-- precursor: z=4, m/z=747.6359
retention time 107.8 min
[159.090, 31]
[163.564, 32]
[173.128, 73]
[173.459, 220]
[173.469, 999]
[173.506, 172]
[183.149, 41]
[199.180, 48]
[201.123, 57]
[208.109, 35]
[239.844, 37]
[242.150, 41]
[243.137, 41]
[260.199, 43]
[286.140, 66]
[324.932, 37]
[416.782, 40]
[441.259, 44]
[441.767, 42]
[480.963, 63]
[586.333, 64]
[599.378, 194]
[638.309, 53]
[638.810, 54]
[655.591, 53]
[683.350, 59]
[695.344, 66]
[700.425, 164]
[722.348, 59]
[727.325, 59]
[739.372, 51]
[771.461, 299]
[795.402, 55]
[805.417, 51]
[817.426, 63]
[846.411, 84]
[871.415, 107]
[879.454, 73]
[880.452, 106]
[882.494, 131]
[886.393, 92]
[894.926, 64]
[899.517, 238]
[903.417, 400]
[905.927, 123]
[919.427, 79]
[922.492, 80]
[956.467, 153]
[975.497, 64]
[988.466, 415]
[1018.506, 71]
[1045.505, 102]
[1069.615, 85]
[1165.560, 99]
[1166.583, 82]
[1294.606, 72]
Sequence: VHM(+15.99)SDM(+15.99)TLPHLPGLEDLGIQATPLELK
ID confidence: probable
Alternative assignments: none
Monoisotopic mass: 2986.5144 Da
Cleavages seen: 9 of 26
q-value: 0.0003
Measured neutral mass: 2986.514 Da
Stretches of unproven order: V1-L11, P12-D16, P23-E25, L26-K27
Peaks accounted for: y2 at 260.20, internal-DLG at 286.14, y8-18^2+ at 441.26, y5 at 599.38, y6 at 700.43, y7 at 771.46, y8-17 at 882.49, y8 at 899.52, b16^2+ at 903.42, b18^2+ at 988.47, y10 at 1069.62, b11 at 1294.61

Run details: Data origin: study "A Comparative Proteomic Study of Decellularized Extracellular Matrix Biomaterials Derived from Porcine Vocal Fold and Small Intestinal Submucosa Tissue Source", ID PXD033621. The biological material was derived from Sus scrofa. The proteins underwent trypsin digestion. The spectra were recorded on Orbitrap Fusion.